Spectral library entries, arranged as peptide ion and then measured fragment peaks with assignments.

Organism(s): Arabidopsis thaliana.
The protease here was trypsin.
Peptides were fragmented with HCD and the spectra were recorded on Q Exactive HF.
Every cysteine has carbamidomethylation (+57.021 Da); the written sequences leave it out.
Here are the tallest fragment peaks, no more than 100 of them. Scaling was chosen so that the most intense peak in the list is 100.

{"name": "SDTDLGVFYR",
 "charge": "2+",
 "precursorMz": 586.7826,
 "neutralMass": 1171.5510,
 "productMz": [101.071, 110.072, 115.050, 120.081, 129.102, 130.087, 131.082, 136.075, 147.113, 157.061, 158.093, 159.113, 171.077, 175.072, 175.119, 187.109, 189.087, 197.129, 199.071, 201.124, 203.066, 209.647, 209.670, 215.139, 217.082, 225.124, 229.118, 258.109, 271.130, 283.142, 285.119, 286.104, 289.061, 302.073, 304.114, 304.163, 311.136, 312.156, 314.099, 316.154, 321.156, 330.165, 332.108, 338.182, 353.182, 381.174, 383.120, 399.185, 401.131, 419.141, 437.250, 465.155, 468.225, 476.746, 485.250, 487.202, 504.232, 508.255, 514.216, 532.225, 534.264, 550.168, 566.296, 568.768, 571.236, 577.790, 584.319, 589.246, 624.314, 641.341, 678.353, 679.363, 695.338, 754.425, 786.356, 869.452, 882.452, 883.448, 952.497, 970.504],
 "height": [1, 7, 4, 7, 6, 1, 4, 7, 1, 14, 1, 12, 2, 12, 16, 3, 4, 3, 3, 4, 32, 5, 3, 4, 13, 1, 1, 2, 1, 1, 1, 6, 6, 2, 7, 4, 2, 1, 5, 1, 4, 1, 4, 9, 1, 1, 4, 1, 11, 15, 1, 6, 5, 2, 32, 2, 4, 8, 4, 3, 1, 2, 2, 1, 2, 1, 13, 3, 1, 100, 4, 6, 1, 37, 11, 22, 1, 5, 1, 18],
 "ion": ["", "", "", "imm(F)", "", "", "", "imm(Y)", "", "", "y1-NH3", "", "", "a2", "y1", "", "internal DT-CO", "", "internal DT-H2O", "internal DL-CO", "b2", "", "", "", "internal DT", "", "internal DL", "", "", "", "", "b3-H2O", "", "", "b3", "", "", "internal TDL-H2O", "internal DTD-H2O", "", "y2-NH3", "internal TDL", "internal DTD", "y2", "", "", "", "", "b4-H2O", "b4", "", "", "y3-NH3", "y8-H2O^2", "y3", "", "a5", "", "b5-H2O", "b5", "y9-H2O^2", "", "", "", "b6-H2O", "", "y4", "b6", "y5-NH3", "y5", "", "", "", "y6", "", "y7", "", "", "y8-H2O", "y8"]}
ID confidence: near certain